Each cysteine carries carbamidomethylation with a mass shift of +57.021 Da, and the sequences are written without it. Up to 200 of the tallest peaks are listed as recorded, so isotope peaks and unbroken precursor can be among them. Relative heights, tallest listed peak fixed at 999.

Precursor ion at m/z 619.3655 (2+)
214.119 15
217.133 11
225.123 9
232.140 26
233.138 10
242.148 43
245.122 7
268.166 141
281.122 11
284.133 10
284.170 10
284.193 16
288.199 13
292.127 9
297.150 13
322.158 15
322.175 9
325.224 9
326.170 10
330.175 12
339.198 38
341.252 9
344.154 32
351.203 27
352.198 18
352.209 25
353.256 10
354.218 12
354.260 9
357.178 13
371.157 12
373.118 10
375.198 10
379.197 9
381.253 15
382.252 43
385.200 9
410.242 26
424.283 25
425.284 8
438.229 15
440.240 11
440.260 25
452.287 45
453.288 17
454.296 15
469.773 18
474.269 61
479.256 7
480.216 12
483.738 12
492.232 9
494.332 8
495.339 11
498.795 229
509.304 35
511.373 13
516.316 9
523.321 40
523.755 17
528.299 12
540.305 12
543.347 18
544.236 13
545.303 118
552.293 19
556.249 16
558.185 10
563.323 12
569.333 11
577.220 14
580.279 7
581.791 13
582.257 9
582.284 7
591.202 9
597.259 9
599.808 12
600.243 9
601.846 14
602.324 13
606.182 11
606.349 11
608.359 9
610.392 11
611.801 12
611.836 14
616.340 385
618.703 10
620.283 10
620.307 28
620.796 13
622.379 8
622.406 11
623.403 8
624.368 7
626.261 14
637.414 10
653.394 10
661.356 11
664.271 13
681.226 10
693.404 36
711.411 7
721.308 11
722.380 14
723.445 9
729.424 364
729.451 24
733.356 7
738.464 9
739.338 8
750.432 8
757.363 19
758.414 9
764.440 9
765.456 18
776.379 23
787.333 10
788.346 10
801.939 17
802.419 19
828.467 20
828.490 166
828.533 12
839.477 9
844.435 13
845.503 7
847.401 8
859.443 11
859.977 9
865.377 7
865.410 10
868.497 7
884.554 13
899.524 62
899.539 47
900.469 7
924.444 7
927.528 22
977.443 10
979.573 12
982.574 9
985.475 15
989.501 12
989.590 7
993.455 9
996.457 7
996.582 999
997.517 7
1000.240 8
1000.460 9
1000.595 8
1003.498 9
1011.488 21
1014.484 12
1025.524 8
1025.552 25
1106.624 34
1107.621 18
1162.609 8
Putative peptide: LQPAVLAALEGR
Probability: 99%
Chemical formula: C55H96N16O16 | Precursor error: -2.1 ppm | Intensity explained: 63% | Bonds covered: 8 of 11 | Protein: SWIM zinc finger family protein (CCNA_03596, A0A0H3CC00) | Organism: Caulobacter vibrioides
Ions assigned:
y2 +GR 232.140
y4 +LE 474.269
y5 +A 545.303
y6 +A 616.340
y7 +L 729.424
y8 +V 828.490
y9 +A 899.524
y10 +P 996.582
y10(2+) 498.795
b2 +LQ 242.148
b3 +P 339.198
b4 +A 410.242
b5 +V 509.304
b6 +L 622.379
y3-17 344.154
y7-18 711.411
y10-17 979.573
y11-18 1106.624
b2-17 225.123
b3-17 322.175
PAV internal 268.166
PAVLA internal 452.287
PAVLAA internal 523.321
PAVLA internal iso1 453.288
y11-18 iso1 1107.621

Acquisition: Sample from Caulobacter vibrioides NA1000. Recorded for this sample: strain: NA1000; material: whole cells. Proteins were proteolysed with trypsin. MS/MS acquired on timsTOF Pro.